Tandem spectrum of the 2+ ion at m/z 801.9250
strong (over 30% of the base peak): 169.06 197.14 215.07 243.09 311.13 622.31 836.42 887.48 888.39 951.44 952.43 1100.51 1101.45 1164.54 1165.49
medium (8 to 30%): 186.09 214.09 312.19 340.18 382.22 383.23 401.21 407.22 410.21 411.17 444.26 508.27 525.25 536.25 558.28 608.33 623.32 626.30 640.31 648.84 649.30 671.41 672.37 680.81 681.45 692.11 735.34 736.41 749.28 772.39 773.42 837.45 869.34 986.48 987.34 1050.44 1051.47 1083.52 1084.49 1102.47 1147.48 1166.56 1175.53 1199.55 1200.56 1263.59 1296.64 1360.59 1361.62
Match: LEPVNVDTLNTM(+15.99)LK (prob. 0.99)
Modified residues: oxidation on M12
Explained intensity: 39%
Taxon: Trichodesmium erythraeum
Observed mass: 1601.835 Da
Order not fixed by the main ion series: L1-E2, M12-K14
Peaks accounted for: 407.22: y3, 508.27: y4, 622.31: y5, 735.34: y6, 836.42: y7, 951.44: y8, 1050.44: y9, 1164.54: y10, 1263.59: y11, 1360.59: y12, 680.81: y12^2+, 243.09: b2, 340.18: b3, 1147.48: y10-NH3, 536.25: b5-NH3, 749.28: b7-H2O, 215.07: a2, 525.25: a5, 623.32: y5 M+1, 837.45: y7 M+1, 952.43: y8 M+1, 1051.47: y9 M+1, 1165.49: y10 M+1, 1361.62: y12 M+1

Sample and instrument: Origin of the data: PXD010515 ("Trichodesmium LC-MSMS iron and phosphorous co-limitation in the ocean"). The sample was obtained from Trichodesmium erythraeum IMS101. Experimental condition: strain: IMS101. The digesting enzyme was trypsin. Spectra from Orbitrap Fusion. Fragments were measured at unit resolution, so match them within 0.5 m/z.